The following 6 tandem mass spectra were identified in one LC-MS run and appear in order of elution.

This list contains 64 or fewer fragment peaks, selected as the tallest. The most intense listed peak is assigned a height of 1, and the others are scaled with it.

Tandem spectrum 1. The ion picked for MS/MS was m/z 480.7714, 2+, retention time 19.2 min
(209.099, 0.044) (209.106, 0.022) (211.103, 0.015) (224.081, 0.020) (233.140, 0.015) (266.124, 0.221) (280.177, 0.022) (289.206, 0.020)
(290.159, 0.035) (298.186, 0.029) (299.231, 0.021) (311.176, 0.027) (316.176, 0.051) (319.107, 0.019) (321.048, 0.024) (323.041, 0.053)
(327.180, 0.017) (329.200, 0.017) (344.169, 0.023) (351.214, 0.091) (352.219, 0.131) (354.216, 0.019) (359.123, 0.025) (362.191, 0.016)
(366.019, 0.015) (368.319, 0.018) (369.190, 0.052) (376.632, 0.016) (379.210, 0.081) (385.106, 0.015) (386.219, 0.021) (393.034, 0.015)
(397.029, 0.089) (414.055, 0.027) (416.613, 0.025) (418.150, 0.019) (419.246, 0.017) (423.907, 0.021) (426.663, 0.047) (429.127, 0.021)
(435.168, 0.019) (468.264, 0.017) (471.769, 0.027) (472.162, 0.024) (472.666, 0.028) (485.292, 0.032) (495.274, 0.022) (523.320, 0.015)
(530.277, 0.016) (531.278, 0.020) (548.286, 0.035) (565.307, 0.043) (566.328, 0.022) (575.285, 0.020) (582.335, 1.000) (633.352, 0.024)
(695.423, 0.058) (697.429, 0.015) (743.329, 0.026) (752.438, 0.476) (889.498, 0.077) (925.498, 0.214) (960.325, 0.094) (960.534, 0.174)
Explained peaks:
ion	m/z
y4	386.219
y5 +V	485.292
y6 +P	582.335
y7 +I	695.423
y8 +G	752.438
y9 +H	889.498
b2 +AH	209.106
b3 +G	266.124
b4 +I	379.210
y4-NH3	369.190
y5-NH3	468.264
y6-NH3	565.307
a4	351.214
precursor-H2O 2+	471.769
Matches:
1. AHGIPVGPGR (prob. 99%)
Organism: Caulobacter vibrioides
Residues the ladder does not order: G7-R10

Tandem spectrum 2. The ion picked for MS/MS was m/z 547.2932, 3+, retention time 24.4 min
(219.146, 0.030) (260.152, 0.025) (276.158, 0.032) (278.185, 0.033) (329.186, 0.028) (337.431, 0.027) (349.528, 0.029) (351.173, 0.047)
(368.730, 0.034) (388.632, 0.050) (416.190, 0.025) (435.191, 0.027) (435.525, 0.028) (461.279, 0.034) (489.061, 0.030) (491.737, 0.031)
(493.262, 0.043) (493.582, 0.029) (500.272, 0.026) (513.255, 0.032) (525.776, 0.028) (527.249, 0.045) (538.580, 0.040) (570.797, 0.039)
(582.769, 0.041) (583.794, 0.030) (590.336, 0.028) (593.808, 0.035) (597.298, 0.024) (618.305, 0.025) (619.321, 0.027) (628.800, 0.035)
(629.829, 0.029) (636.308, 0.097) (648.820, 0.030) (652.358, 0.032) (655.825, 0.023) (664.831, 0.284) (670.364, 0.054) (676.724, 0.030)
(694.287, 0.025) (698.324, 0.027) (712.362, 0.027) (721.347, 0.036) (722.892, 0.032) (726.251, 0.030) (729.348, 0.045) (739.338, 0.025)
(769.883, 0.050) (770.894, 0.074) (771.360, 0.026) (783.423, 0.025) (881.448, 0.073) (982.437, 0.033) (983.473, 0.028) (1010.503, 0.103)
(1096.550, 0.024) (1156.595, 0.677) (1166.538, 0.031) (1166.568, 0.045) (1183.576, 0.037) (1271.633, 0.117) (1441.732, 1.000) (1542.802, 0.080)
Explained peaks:
ion	m/z
y2 +EK	276.158
y10	1156.595
y11 +D	1271.633
y11 2+	636.308
y12 2+ +G	664.831
y13 +I	1441.732
y14 2+ +V	770.894
y3-H2O	329.186
y6-NH3 2+	351.173
y12-H2O 2+	655.825
y13-H2O 2+	712.362
Matches:
1. VVIGDGPQREELAEK (prob. 90%)
Organism: Caulobacter vibrioides
Residues the ladder does not order: G6-A13, E14-K15

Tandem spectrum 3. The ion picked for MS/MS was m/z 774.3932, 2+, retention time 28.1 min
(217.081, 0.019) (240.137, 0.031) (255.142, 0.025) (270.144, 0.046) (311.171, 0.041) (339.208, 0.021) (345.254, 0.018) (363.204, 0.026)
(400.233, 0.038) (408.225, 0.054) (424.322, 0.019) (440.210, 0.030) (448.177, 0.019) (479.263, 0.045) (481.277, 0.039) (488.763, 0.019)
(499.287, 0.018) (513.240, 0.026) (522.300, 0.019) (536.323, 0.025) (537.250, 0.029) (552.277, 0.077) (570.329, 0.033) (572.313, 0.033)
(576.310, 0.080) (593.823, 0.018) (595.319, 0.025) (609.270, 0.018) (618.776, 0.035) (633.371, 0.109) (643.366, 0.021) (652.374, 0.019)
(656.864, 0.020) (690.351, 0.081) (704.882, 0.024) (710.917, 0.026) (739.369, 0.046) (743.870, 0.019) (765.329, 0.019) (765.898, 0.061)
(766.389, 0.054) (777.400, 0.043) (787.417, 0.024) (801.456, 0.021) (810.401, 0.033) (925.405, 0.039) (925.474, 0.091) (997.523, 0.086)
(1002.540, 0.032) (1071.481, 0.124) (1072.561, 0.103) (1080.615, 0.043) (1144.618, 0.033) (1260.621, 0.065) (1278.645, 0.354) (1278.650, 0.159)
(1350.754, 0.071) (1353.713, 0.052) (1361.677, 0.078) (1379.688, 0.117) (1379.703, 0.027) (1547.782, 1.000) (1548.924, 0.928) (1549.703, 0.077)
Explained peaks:
ion	m/z
y5	576.310
y8 +FTT	925.474
y12	1278.645
y13 +T	1379.688
y13 2+	690.351
b3 +APT	270.144
b6 +PGQ	552.277
y12-H2O	1260.621
y13-H2O	1361.677
precursor	1547.782
Matches:
1. APTPGQAFTTNVSTR (prob. 90%)
Organism: Caulobacter vibrioides
Residues the ladder does not order: A1-P2, P4-Q6, F8-T10, N11-R15

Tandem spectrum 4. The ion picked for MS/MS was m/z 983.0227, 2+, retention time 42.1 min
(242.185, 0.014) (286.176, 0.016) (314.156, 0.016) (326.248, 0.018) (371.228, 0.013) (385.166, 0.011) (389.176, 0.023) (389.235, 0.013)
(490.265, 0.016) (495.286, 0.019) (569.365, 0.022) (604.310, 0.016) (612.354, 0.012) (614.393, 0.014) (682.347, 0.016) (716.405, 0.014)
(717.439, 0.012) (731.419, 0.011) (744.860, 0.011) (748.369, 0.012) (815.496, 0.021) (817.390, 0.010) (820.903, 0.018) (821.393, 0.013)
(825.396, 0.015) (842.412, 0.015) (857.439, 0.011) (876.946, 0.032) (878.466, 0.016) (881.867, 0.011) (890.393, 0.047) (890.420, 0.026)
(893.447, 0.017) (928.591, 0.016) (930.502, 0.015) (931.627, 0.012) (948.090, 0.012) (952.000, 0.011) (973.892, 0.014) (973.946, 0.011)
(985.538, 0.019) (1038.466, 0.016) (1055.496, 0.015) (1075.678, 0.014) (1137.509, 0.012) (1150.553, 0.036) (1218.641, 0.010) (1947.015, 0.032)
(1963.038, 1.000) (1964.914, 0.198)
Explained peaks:
ion	m/z
y6	604.310
y9 +GND	890.393
y11 +IF	1150.553
y16 2+	876.946
b3 +LVL	326.248
b5 +KD	569.365
b7 +FV	815.496
b8 +I	928.591
Matches:
1. LVLKDFVIFGNDSEAAAR (prob. 90%)
Organism: Caulobacter vibrioides
Residues the ladder does not order: L1-V2, K4-D5, F6-V7, G10-D12, S13-R18

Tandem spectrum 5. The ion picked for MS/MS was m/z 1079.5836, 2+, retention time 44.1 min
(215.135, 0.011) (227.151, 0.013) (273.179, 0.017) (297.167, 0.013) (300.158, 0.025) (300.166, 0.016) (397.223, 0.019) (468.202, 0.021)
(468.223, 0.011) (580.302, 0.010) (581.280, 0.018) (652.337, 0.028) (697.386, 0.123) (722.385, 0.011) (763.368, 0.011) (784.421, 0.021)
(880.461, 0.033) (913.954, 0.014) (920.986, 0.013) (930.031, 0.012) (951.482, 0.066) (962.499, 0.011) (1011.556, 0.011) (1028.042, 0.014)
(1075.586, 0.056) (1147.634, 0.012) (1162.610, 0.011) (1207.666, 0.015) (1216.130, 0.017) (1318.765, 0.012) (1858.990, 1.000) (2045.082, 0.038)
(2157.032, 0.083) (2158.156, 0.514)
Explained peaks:
ion	m/z
y7	697.386
y8 +S	784.421
y10 +NI	1011.556
y12 +PV	1207.666
y19	1858.990
y20 +W	2045.082
b2 +LW	300.166
b3 +P	397.223
b6 +PTG	652.337
b8 +DL	880.461
b9 +A	951.482
b11 +PV	1147.634
y19-H2O 2+	920.986
precursor	2158.156
Matches:
1. LWPPTGDLAPVNISPPLGEGK (prob. 90%)
Organism: Caulobacter vibrioides
Residues the ladder does not order: P4-G6, D7-L8, P10-V11, N12-I13, P15-K21

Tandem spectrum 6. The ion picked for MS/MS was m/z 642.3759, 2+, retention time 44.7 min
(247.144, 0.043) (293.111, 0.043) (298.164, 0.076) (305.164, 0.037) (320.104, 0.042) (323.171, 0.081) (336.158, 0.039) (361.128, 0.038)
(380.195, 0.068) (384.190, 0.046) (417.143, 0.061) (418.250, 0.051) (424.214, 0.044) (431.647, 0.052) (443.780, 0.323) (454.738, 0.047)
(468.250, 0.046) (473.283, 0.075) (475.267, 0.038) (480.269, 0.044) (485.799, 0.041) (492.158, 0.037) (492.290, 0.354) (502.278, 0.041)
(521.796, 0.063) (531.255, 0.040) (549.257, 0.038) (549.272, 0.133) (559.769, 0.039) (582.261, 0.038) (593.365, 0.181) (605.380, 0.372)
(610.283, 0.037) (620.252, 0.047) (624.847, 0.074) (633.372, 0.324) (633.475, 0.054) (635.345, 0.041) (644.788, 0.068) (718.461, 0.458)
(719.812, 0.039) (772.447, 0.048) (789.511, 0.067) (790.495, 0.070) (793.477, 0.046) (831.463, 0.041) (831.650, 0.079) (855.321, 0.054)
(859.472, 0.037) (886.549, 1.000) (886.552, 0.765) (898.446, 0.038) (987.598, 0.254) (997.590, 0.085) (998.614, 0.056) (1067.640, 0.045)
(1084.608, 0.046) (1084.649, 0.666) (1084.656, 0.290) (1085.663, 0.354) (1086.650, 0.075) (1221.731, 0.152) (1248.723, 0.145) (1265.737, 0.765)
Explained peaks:
ion	m/z
y4	492.290
y5 +L	605.380
y6 +L	718.461
y8 +PA	886.552
y8 2+	443.780
y9 +T	987.598
y10 +P	1084.649
y3-NH3	418.250
y4-NH3	475.267
b4-H2O	380.195
b6-NH3	549.272
b9-H2O	831.463
precursor-H2O 2+	633.372
int(PTPALL)	593.365
Matches:
1. QAPTPALLGFLR (prob. 99%)
Organism: Caulobacter vibrioides
Residues the ladder does not order: Q1-A2, P5-A6, G9-R12

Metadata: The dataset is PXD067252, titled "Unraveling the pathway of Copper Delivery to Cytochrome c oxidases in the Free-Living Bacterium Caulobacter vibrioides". Organism(s): Caulobacter vibrioides NA1000. Sample conditions: strain: NA1000; material: whole cells. Proteolysis: trypsin. Acquisition was done on timsTOF Pro.